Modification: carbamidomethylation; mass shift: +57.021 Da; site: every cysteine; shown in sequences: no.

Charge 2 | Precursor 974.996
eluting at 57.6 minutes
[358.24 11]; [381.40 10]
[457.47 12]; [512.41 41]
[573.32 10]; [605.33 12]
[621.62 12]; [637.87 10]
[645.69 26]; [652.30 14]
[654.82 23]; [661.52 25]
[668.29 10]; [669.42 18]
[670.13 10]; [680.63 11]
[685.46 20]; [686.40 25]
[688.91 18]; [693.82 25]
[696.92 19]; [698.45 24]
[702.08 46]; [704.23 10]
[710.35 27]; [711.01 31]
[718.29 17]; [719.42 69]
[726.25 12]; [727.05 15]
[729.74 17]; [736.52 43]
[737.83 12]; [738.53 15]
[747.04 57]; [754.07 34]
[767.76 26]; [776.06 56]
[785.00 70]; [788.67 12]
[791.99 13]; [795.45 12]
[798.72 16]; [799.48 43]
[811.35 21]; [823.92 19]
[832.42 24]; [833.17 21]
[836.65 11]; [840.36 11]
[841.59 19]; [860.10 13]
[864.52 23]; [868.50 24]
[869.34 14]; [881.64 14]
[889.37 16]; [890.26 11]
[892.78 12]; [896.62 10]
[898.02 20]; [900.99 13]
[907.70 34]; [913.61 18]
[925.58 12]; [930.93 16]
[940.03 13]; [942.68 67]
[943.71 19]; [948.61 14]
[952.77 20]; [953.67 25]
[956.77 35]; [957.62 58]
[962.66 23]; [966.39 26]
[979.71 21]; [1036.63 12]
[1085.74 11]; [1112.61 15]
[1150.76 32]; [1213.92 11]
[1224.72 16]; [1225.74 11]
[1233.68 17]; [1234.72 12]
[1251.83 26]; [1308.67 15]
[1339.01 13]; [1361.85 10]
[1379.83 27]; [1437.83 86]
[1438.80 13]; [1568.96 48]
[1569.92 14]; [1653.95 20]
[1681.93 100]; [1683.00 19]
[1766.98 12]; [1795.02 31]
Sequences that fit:
- VNNEIR[Label:13C(6)15N(4)]QDGNTGEMILK[Label:13C(6)15N(2)] 0.99
Formula: C67[13C]12H135N19[15N]6O29S
Calculated mass: 1947.9803 Da
From protein: Uncharacterized protein SAV0968 (SAV0968, Q99VC2)
Protein's organism: Staphylococcus aureus
Neutral mass: 1947.977 Da
Order taken from the database: N2-E4
What each peak is: 381.40 (y3+); 512.41 (y4+); 698.45 (y6+); 799.48 (y7+); 913.61 (y8+); 1085.74 (y10+); 1379.83 (y12+); 747.04 (y13++); 925.58 (y16++); 736.52 (b6+); 864.52 (b7+); 979.71 (b8+); 1036.63 (b9+); 1150.76 (b10+); 1251.83 (b11+); 1308.67 (b12+); 1437.83 (b13+); 1568.96 (b14+); 785.00 (b14++); 1681.93 (b15+); 1795.02 (b16+); 896.62 (y8-NH3+); 953.67 (y9-NH3+); 1361.85 (y12-H2O+); 962.66 (b8-NH3+); 1233.68 (b11-H2O+); 836.65 (a7+); 1653.95 (a15+); 1766.98 (a16+); 457.47 (b4+ or y8++); 719.42 (b6-NH3+ or b13++); 966.39 (precursor-H2O++); 1438.80 (b13+ isotope); 1569.92 (b14+ isotope); 1683.00 (b15+ isotope)

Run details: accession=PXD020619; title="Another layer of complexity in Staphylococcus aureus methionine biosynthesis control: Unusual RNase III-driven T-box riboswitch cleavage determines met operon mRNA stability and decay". This one is from Staphylococcus aureus subsp. aureus str. Newman. Protease: trypsin. Dissociation method: CID. Expect fragment mass errors of up to 0.5 m/z.